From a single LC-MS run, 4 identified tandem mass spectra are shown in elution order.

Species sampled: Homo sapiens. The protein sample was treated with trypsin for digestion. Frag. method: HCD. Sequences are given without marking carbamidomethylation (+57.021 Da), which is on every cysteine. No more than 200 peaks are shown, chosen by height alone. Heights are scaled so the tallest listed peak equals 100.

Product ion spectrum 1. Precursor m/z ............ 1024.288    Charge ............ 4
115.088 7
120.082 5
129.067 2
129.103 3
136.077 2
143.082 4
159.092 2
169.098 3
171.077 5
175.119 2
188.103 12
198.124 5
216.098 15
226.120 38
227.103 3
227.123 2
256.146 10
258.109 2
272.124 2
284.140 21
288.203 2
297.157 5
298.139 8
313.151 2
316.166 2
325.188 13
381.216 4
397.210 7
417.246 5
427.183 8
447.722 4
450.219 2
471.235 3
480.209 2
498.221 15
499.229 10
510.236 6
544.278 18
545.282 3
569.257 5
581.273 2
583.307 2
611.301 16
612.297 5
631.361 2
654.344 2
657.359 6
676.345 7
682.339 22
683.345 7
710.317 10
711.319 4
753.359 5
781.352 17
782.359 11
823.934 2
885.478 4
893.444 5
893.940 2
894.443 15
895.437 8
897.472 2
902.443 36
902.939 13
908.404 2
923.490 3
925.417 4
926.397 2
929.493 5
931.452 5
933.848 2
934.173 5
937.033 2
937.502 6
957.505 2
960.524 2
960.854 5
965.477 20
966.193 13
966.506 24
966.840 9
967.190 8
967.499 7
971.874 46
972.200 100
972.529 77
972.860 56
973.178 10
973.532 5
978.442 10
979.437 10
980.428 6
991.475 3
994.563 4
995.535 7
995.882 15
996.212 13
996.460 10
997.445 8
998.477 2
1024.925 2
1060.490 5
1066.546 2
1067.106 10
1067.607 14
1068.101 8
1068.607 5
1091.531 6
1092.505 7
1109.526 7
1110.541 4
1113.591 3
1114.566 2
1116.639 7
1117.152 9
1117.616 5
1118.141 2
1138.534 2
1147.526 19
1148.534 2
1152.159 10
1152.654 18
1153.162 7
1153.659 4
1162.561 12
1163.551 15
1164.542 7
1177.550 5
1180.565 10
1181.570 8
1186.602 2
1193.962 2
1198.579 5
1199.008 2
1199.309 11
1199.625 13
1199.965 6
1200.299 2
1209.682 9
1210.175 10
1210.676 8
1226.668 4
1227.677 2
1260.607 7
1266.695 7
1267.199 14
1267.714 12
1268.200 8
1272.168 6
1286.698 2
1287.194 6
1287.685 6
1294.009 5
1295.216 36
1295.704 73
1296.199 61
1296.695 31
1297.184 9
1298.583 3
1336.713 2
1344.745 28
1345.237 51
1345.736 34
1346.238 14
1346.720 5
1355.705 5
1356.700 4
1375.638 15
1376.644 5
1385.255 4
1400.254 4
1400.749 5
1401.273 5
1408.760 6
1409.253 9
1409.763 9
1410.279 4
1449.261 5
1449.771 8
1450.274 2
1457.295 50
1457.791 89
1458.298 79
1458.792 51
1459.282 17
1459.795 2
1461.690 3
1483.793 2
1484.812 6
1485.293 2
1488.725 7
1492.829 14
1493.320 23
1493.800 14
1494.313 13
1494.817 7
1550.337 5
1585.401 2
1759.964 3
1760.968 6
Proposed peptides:
1. NTPWPEAEAIAPQVGNDAVFLILYKELYYRHIYAK as its M+1 isotope (confidence 90%)
Chemical formula: C194H286N46O52
Matched intensity: 55%
Labelled peaks:
- 120.082: immonium F
- 129.103: y_1-H2O
- 136.077: immonium Y
- 159.092: immonium W
- 188.103: a_2
- 216.098: b_2
- 272.124: internal AEA
- 297.157: internal APQ
- 298.139: internal PEA
- 313.151: b_3
- 325.188: internal PQV
- 381.216: y_3
- 427.183: internal PEAE
- 498.221: internal PEAEA
- 510.236: internal PWPE
- 581.273: internal PWPEA
- 631.361: y_5
- 710.317: internal PWPEAE
- 711.319: internal PWPEAE isotope
- 823.934: y_12++
- 925.417: b_8
- 937.033: y_14++
- 971.874: y_24+++
- 972.200: y_24+++ isotope
- 972.529: y_24+++ 2nd isotope
- 972.860: y_24+++ 3rd isotope
- 978.442: b_9-H2O
- 979.437: b_9-NH3
- 995.535: y_25+++
- 996.460: b_9
- 1067.106: y_16++
- 1067.607: y_16++ isotope
- 1068.101: y_16++ 2nd isotope
- 1068.607: y_16++ 3rd isotope
- 1091.531: b_10-H2O
- 1092.505: b_10-NH3
- 1109.526: b_10
- 1113.591: y_8
- 1116.639: y_17++
- 1152.159: y_18++
- 1152.654: y_18++ isotope
- 1153.162: y_18++ 2nd isotope
- 1153.659: y_18++ 3rd isotope
- 1162.561: b_11-H2O
- 1163.551: b_11-NH3
- 1180.565: b_11
- 1181.570: b_11 isotope
- 1209.682: y_19++
- 1210.175: y_19++ isotope
- 1210.676: y_19++ 2nd isotope
- 1226.668: y_9
- 1227.677: y_9 isotope
- 1260.607: b_12-NH3
- 1266.695: y_20++
- 1267.199: y_20++ isotope
- 1286.698: y_21-NH3++
- 1287.194: y_21-NH3++ isotope
- 1287.685: y_21-NH3++ 2nd isotope
- 1295.216: y_21++
- 1344.745: y_22++
- 1345.237: y_22++ isotope
- 1345.736: y_22++ 2nd isotope
- 1346.238: y_22++ 3rd isotope
- 1355.705: y_10
- 1356.700: y_10 isotope
- 1400.254: y_23-NH3++
- 1400.749: y_23-NH3++ isotope
- 1408.760: y_23++
- 1409.253: y_23++ isotope
- 1409.763: y_23++ 2nd isotope
- 1457.295: y_24++
- 1457.791: y_24++ isotope
- 1458.298: y_24++ 2nd isotope
- 1458.792: y_24++ 3rd isotope
- 1483.793: y_11
- 1492.829: y_25++
- 1493.320: y_25++ isotope
- 1759.964: y_13
- 1760.968: y_13 isotope

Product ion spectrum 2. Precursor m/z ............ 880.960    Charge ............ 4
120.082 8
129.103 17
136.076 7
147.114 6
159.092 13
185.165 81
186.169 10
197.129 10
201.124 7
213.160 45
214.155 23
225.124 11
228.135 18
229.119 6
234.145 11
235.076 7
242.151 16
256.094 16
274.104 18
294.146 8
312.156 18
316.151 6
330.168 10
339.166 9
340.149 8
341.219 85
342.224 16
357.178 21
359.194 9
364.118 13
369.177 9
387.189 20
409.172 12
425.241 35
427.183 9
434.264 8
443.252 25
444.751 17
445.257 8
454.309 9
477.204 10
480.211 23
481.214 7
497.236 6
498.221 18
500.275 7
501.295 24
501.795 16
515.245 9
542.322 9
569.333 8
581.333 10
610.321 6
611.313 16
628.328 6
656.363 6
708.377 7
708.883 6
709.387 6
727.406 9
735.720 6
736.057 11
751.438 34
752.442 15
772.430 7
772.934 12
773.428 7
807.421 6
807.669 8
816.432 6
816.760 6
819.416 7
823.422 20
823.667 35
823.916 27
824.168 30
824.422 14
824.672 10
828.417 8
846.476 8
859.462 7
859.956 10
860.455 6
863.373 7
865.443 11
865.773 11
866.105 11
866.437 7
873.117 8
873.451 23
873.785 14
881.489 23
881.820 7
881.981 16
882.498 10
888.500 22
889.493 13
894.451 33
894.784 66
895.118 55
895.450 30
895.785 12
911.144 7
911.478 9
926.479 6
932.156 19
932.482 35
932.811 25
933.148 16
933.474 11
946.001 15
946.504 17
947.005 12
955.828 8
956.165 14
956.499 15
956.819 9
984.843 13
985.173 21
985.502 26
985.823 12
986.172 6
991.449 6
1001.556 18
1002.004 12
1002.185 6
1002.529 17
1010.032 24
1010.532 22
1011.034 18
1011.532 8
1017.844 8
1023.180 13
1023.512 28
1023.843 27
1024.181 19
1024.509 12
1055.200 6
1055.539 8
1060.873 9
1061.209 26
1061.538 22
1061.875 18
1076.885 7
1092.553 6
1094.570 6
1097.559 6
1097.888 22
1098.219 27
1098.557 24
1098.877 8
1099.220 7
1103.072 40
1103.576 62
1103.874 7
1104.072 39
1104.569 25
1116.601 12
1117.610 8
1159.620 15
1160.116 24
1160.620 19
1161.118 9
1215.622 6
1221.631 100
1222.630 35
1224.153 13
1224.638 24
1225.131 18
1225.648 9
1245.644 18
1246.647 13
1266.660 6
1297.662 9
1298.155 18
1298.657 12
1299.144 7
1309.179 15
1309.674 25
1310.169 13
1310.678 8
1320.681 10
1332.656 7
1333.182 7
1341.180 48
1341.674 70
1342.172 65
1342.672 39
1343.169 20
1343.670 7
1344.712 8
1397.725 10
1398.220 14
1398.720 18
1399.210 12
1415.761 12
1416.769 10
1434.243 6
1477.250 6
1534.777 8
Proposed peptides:
1. LVQLDSAISM[Oxidation]ELWQEAFKAVEDIHGLFSLSK (confidence 99%)
Chemical formula: C160H250N38O49S
Matched intensity: 64%
Labelled peaks:
- 120.082: immonium F
- 129.103: y_1-H2O
- 147.114: y_1
- 159.092: immonium W
- 185.165: a_2
- 186.169: a_2 isotope
- 201.124: internal IS
- 213.160: b_2
- 214.155: internal QL-CO
- 228.135: internal VQ
- 229.119: internal LD
- 234.145: y_2
- 235.076: internal SM[Oxidation]
- 242.151: internal QL
- 256.094: internal DSA-H2O
- 274.104: internal DSA
- 316.151: internal LDS
- 341.219: b_3
- 342.224: b_3 isotope
- 357.178: internal QLD
- 359.194: internal SAIS
- 364.118: internal SM[Oxidation]E
- 387.189: internal LDSA
- 434.264: y_4
- 444.751: y_8++
- 445.257: y_8++ isotope
- 454.309: b_4
- 477.204: internal ISM[Oxidation]E
- 501.295: y_9++
- 501.795: y_9++ isotope
- 569.333: b_5
- 581.333: y_5
- 656.363: b_6
- 708.377: y_13++
- 708.883: y_13++ isotope
- 709.387: y_13++ 2nd isotope
- 727.406: b_7
- 735.720: y_19+++
- 736.057: y_19+++ isotope
- 751.438: y_7
- 752.442: y_7 isotope
- 772.430: y_14++
- 772.934: y_14++ isotope
- 773.428: y_14++ 2nd isotope
- 816.432: y_21+++
- 816.760: y_21+++ isotope
- 865.443: y_22+++
- 865.773: y_22+++ isotope
- 866.105: y_22+++ 2nd isotope
- 866.437: y_22+++ 3rd isotope
- 888.500: y_8
- 894.451: y_23+++
- 894.784: y_23+++ isotope
- 895.118: y_23+++ 2nd isotope
- 895.450: y_23+++ 3rd isotope
- 932.156: y_24+++
- 932.482: y_24+++ isotope
- 932.811: y_24+++ 2nd isotope
- 933.148: y_24+++ 3rd isotope
- 946.001: y_17++
- 946.504: y_17++ isotope
- 947.005: y_17++ 2nd isotope
- 955.828: y_25+++
- 956.165: y_25+++ isotope
- 956.499: y_25+++ 2nd isotope
- 984.843: y_26+++
- 985.173: y_26+++ isotope
- 985.502: y_26+++ 2nd isotope
- 1010.032: y_18++
- 1010.532: y_18++ isotope
- 1011.034: y_18++ 2nd isotope
- 1011.532: y_18++ 3rd isotope
- 1023.180: y_27+++
- 1023.512: y_27+++ isotope
- 1023.843: y_27+++ 2nd isotope
- 1024.181: y_27+++ 3rd isotope
- 1060.873: y_28+++
- 1061.209: y_28+++ isotope
- 1061.538: y_28+++ 2nd isotope
- 1061.875: y_28+++ 3rd isotope
- 1094.570: y_19-NH3++
- 1103.072: y_19++
- 1103.576: y_29+++
- 1116.601: y_10
- 1117.610: y_10 isotope
- 1159.620: y_20++
- 1160.116: y_20++ isotope
- 1160.620: y_20++ 2nd isotope
- 1161.118: y_20++ 3rd isotope
- 1215.622: y_21-NH3++
- 1224.153: y_21++
- 1245.644: y_11
- 1246.647: y_11 isotope
- 1297.662: y_22++
- 1298.155: y_22++ isotope
- 1298.657: y_22++ 2nd isotope
- 1309.179: y_23-CH4SO++
- 1309.674: y_23-CH4SO++ isotope
- 1310.169: y_23-CH4SO++ 2nd isotope
- 1310.678: y_23-CH4SO++ 3rd isotope
- 1332.656: y_23-NH3++
- 1341.180: y_23++
- 1341.674: y_23++ isotope
- 1342.172: y_23++ 2nd isotope
- 1342.672: y_23++ 3rd isotope
- 1344.712: y_12
- 1397.725: y_24++
- 1398.220: y_24++ isotope
- 1398.720: y_24++ 2nd isotope
- 1399.210: y_24++ 3rd isotope
- 1415.761: y_13
- 1416.769: y_13 isotope

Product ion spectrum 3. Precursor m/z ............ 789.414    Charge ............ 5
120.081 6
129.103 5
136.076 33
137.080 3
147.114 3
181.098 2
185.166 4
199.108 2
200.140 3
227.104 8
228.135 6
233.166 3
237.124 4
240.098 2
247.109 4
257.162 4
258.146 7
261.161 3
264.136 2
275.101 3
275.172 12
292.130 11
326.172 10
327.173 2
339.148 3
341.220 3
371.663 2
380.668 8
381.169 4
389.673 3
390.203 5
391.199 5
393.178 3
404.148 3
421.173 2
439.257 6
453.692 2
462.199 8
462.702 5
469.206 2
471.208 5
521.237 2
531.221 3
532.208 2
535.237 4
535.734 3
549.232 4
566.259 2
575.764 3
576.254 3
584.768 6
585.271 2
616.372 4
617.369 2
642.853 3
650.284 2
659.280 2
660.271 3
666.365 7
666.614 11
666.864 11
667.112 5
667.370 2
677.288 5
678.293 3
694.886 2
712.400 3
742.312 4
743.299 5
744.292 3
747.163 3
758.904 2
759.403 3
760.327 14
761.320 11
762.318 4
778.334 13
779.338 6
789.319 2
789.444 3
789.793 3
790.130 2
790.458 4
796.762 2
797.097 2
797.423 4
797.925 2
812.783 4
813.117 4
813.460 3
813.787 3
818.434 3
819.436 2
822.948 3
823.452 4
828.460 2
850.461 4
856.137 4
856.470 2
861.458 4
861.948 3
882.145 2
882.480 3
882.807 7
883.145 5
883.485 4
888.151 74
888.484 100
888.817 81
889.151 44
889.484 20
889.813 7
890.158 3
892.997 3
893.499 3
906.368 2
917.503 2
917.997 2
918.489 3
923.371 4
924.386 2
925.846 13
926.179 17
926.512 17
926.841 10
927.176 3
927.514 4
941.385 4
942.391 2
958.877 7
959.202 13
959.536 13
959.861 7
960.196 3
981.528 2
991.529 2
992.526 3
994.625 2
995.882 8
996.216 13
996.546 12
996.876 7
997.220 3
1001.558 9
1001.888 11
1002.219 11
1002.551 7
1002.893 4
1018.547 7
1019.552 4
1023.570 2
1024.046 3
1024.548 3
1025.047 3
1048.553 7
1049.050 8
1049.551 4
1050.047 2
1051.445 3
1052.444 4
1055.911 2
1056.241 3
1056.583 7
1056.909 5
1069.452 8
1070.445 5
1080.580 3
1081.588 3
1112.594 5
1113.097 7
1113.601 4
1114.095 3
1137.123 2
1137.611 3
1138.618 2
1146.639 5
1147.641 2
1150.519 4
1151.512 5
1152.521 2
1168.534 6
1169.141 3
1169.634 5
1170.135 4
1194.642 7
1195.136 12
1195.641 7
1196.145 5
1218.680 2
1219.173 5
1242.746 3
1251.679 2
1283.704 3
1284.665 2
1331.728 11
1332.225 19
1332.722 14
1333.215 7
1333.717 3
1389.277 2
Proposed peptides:
1. QYEQQTYQVIPEVIKNFIQYFHKTVSDLIDQK (confidence 99%)
Chemical formula: C182H276N44O54
Matched intensity: 66%
Labelled peaks:
- 120.081: immonium F
- 129.103: y_1-H2O
- 136.076: immonium Y
- 137.080: immonium Y isotope
- 147.114: y_1
- 199.108: internal PE-CO
- 200.140: internal QV-CO
- 227.104: internal PE
- 228.135: internal QV
- 233.166: internal FI-CO
- 257.162: y_2-H2O
- 258.146: y_2-NH3
- 261.161: internal FI
- 264.136: a_2
- 275.101: b_2-NH3
- 275.172: y_2
- 292.130: b_2
- 326.172: internal PEV
- 327.173: internal PEV isotope
- 341.220: internal QVI
- 390.203: y_3
- 391.199: internal YQV
- 393.178: a_3
- 404.148: b_3-NH3
- 421.173: b_3
- 439.257: internal VIPE
- 521.237: a_4
- 531.221: b_4-H2O
- 532.208: b_4-NH3
- 549.232: b_4
- 616.372: y_5
- 659.280: b_5-H2O
- 660.271: b_5-NH3
- 677.288: b_5
- 678.293: b_5 isotope
- 760.327: b_6-H2O
- 761.320: b_6-NH3
- 762.318: b_6-NH3 isotope
- 778.334: b_6
- 779.338: b_6 isotope
- 797.423: y_13++
- 797.925: y_13++ isotope
- 812.783: y_20+++
- 813.117: y_20+++ isotope
- 818.434: y_7
- 819.436: y_7 isotope
- 861.458: y_14++
- 888.151: y_22+++
- 888.484: y_22+++ isotope
- 888.817: y_22+++ 2nd isotope
- 889.151: y_22+++ 3rd isotope
- 917.503: y_8
- 924.386: b_7-NH3
- 925.846: y_23+++
- 926.179: y_23+++ isotope
- 926.512: y_23+++ 2nd isotope
- 926.841: y_23+++ 3rd isotope
- 958.877: y_24+++
- 991.529: y_16++
- 1001.558: y_25+++
- 1001.888: y_25+++ isotope
- 1002.219: y_25+++ 2nd isotope
- 1002.551: y_25+++ 3rd isotope
- 1018.547: y_9
- 1019.552: y_9 isotope
- 1048.553: y_17++
- 1049.050: y_17++ isotope
- 1049.551: y_17++ 2nd isotope
- 1050.047: y_17++ 3rd isotope
- 1051.445: b_8-H2O
- 1052.444: b_8-NH3
- 1055.911: y_26+++
- 1056.241: y_26+++ isotope
- 1056.583: y_26+++ 2nd isotope
- 1056.909: y_26+++ 3rd isotope
- 1069.452: b_8
- 1112.594: y_18++
- 1113.097: y_18++ isotope
- 1113.601: y_18++ 2nd isotope
- 1114.095: y_18++ 3rd isotope
- 1146.639: y_10
- 1147.641: y_10 isotope
- 1150.519: b_9-H2O
- 1151.512: b_9-NH3
- 1152.521: b_9-NH3 isotope
- 1168.534: b_9
- 1169.141: y_19++
- 1169.634: y_19++ isotope
- 1170.135: y_19++ 2nd isotope
- 1218.680: y_20++
- 1219.173: y_20++ isotope
- 1283.704: y_11
- 1331.728: y_22++
- 1332.225: y_22++ isotope
- 1332.722: y_22++ 2nd isotope
- 1333.215: y_22++ 3rd isotope

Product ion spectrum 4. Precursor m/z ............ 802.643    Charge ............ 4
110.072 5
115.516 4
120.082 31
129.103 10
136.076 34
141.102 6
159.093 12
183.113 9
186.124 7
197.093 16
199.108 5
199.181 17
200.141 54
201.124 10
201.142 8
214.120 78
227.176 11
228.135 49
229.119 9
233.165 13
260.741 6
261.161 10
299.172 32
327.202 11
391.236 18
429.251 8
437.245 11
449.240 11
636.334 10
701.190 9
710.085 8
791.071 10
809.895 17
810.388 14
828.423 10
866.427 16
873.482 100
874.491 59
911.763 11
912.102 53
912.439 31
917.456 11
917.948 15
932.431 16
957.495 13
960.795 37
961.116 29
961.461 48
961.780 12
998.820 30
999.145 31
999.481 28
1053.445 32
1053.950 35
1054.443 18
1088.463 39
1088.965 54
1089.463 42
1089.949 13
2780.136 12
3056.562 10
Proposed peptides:
1. VNLFTDFDKYMTISDEWDIPEKQPFK as its M+1 isotope (confidence 90%)
Chemical formula: C149H216N32O45S
Matched intensity: 40%
Labelled peaks:
- 120.082: immonium F
- 129.103: y_1-H2O
- 136.076: immonium Y
- 159.093: immonium W
- 186.124: a_2
- 197.093: b_2-NH3
- 214.120: b_2
- 327.202: b_3
- 391.236: y_3
- 437.245: y_7++
- 809.895: y_13++
- 866.427: y_14++
- 873.482: y_7
- 874.491: y_7 isotope
- 911.763: y_22+++
- 912.102: y_22+++ isotope
- 912.439: y_22+++ 2nd isotope
- 960.795: y_23+++